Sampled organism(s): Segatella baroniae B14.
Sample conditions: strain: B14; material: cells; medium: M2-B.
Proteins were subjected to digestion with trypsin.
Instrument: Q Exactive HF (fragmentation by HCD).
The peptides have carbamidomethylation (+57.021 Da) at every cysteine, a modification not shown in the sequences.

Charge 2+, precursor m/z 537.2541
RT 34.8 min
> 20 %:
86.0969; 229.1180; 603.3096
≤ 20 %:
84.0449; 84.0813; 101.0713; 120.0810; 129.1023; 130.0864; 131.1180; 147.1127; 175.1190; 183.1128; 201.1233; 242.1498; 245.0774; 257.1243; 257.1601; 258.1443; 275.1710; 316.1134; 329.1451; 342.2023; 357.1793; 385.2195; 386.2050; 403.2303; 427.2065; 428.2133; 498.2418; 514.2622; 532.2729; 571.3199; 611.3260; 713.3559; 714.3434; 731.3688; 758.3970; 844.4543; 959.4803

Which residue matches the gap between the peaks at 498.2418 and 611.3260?
The interval measures 113.0842 and matches leucine or isoleucine (L/I), residue mass 113.0841.

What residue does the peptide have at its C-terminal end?
R = arginine.

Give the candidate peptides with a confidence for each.
EDAFIAHDR
Confidence: firm
Competing matches: none

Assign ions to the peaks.
84.0449 -> imm(E-H2O), 86.0969 -> imm(L/I), 120.0810 -> imm(F), 175.1190 -> y1, 245.0774 -> b2, 316.1134 -> b3, 427.2065 -> y3, 498.2418 -> y4, 611.3260 -> y5, 758.3970 -> y6
Probable co-eluting peptide: IDIQAEQQK, 2+, precursor 536.78. Ions: 147.1127 -> y1, 229.1180 -> b2, 275.1710 -> y2, 342.2023 -> b3, 403.2303 -> y3, 532.2729 -> y4, 603.3096 -> y5, 731.3688 -> y6, 844.4543 -> y7, 959.4803 -> y8